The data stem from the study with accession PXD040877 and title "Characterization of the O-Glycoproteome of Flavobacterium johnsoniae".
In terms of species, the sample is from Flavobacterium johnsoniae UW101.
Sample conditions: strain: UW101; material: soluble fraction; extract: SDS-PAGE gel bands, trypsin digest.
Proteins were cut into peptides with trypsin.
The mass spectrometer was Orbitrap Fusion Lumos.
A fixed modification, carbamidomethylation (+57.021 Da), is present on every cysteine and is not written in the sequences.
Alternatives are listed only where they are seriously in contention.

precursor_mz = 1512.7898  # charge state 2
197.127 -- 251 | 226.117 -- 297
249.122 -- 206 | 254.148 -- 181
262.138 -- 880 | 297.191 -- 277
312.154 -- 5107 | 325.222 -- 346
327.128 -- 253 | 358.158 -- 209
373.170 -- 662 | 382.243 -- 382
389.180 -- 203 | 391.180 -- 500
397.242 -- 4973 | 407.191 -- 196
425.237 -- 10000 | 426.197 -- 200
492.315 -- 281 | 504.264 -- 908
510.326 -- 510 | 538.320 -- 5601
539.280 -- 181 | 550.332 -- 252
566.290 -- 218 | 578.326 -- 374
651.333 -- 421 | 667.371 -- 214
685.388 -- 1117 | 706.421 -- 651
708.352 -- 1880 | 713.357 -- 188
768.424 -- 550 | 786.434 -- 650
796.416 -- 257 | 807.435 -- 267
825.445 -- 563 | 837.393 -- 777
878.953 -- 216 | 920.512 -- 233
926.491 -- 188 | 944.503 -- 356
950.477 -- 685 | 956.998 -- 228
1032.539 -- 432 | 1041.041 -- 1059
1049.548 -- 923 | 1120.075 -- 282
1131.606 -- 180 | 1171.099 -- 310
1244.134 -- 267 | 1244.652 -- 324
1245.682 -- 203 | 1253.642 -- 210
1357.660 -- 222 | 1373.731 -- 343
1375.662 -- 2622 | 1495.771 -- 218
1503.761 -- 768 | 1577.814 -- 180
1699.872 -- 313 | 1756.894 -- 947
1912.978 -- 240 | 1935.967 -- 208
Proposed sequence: (+26)-IGDIIFTGTPAGVGPVKPNDVLEGFLEDK
Reliability: 90%
Modifications: an acetaldehyde adduct on the N-terminus
Error: -6.8 ppm
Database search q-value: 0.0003
Protein match: Fumarylacetoacetate (FAA) hydrolase (Fjoh_4986, A5F9Y5)
Protein's organism: Flavobacterium johnsoniae
Residues whose order the peaks leave open: I1-G2, G8-T9, P10-A11, G12-V13, P15-V16, P18-D20, D28-K29
Labelled peaks:
197.127 -- 251 = b2+ | 226.117 -- 297 = internal-PAG
249.122 -- 206 = internal-FT | 254.148 -- 181 = internal-VGP
262.138 -- 880 = y2+ | 297.191 -- 277 = unknown
312.154 -- 5107 = b3+ | 325.222 -- 346 = internal-PVK
327.128 -- 253 = internal-PND | 358.158 -- 209 = internal-LED
373.170 -- 662 = y3-H2O+ | 382.243 -- 382 = internal-GPVK
389.180 -- 203 = unknown | 391.180 -- 500 = y3+
397.242 -- 4973 = a4+ | 407.191 -- 196 = internal-FTGT
425.237 -- 10000 = b4+ | 426.197 -- 200 = internal-PNDV
492.315 -- 281 = unknown | 504.264 -- 908 = y4+
510.326 -- 510 = a5+ | 538.320 -- 5601 = b5+
539.280 -- 181 = internal-PNDVL | 550.332 -- 252 = unknown
566.290 -- 218 = unknown | 578.326 -- 374 = unknown
651.333 -- 421 = y5+ | 667.371 -- 214 = b6-H2O+
685.388 -- 1117 = b6+ | 706.421 -- 651 = unknown
708.352 -- 1880 = y6+ | 713.357 -- 188 = unknown
768.424 -- 550 = b7-H2O+ | 786.434 -- 650 = b7+
796.416 -- 257 = unknown | 807.435 -- 267 = unknown
825.445 -- 563 = b8-H2O+ | 837.393 -- 777 = y7+
878.953 -- 216 = y16++ | 920.512 -- 233 = unknown
926.491 -- 188 = b9-H2O+ | 944.503 -- 356 = b9+
950.477 -- 685 = y8+ | 956.998 -- 228 = y18++
1032.539 -- 432 = unknown | 1041.041 -- 1059 = y20++
1049.548 -- 923 = y9+ | 1120.075 -- 282 = y22++
1131.606 -- 180 = unknown | 1171.099 -- 310 = unknown
1244.134 -- 267 = y24++ | 1244.652 -- 324 = unknown
1245.682 -- 203 = unknown | 1253.642 -- 210 = unknown
1357.660 -- 222 = y12-H2O+ | 1373.731 -- 343 = unknown
1375.662 -- 2622 = y12+ | 1495.771 -- 218 = unknown
1503.761 -- 768 = y13+ | 1577.814 -- 180 = unknown
1699.872 -- 313 = y15+ | 1756.894 -- 947 = y16+
1912.978 -- 240 = y18+ | 1935.967 -- 208 = unknown